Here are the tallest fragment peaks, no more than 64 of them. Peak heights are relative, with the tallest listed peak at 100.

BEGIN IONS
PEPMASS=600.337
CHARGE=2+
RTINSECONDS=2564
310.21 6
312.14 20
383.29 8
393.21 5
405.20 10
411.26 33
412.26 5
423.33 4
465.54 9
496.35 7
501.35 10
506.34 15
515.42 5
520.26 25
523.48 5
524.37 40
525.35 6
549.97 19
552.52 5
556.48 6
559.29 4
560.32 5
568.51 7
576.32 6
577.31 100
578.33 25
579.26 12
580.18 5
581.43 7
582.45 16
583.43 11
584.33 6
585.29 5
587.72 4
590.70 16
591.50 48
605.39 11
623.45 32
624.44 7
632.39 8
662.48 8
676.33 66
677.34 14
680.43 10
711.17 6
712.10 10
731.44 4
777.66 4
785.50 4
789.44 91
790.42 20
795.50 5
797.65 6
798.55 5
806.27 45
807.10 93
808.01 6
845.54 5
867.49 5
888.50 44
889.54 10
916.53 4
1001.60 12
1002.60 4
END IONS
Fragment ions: {"y4": 405.20, "y5 +N(deam)": 520.26, "y6 +G": 577.31, "y7 +V": 676.33, "y8 +L": 789.44, "y9 +V": 888.50, "y10 +I": 1001.60, "y10^2": 501.35, "y11^2 +P": 549.97, "b3 +TPI": 312.14, "b4 +V": 411.26, "b5 +L": 524.37, "b6 +V": 623.45, "b7 +G": 680.43, "b8 +N(deam)": 795.50, "y6-H2O": 559.29, "y6-NH3": 560.32, "b4-H2O": 393.21, "b5-H2O": 506.34, "b6-H2O": 605.39, "b7-H2O": 662.48, "a4": 383.29, "a5": 496.35, "prec-H2O^2": 591.50, "b4 isotope": 412.26, "b5 isotope": 525.35, "y6 isotope": 578.33, "b6 isotope": 624.44, "y7 isotope": 677.34, "y8 isotope": 790.42, "y9 isotope": 889.54, "y10 isotope": 1002.60}
Possible identities:
#1 TPIVLVGN(deam)GSNK (98%)
Formula: C52H90N14O18; Calculated mass: 1198.6558 Da; Backbone bonds with an ion: 8 of 11; From protein: Cell wall binding protein cwp27 (cwp27, Q188M7); Location: 263-274; Species: Clostridioides difficile; Observed mass: 1198.659 Da

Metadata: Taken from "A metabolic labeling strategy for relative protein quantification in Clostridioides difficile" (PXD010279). Source species: Clostridioides difficile 630. Sample conditions: strain: 630Δerm; material: cells; extract: cytosolic protein fraction; medium: brain heart infusion (BHI) complex medium; time: late exponential phase; internal standard: 15N-labelled cells grown on 15N-CDCM. Protease: trypsin. Fragmentation was carried out by CID, with LTQ Orbitrap Velos as the instrument. Expect fragment mass errors of up to 0.5 m/z.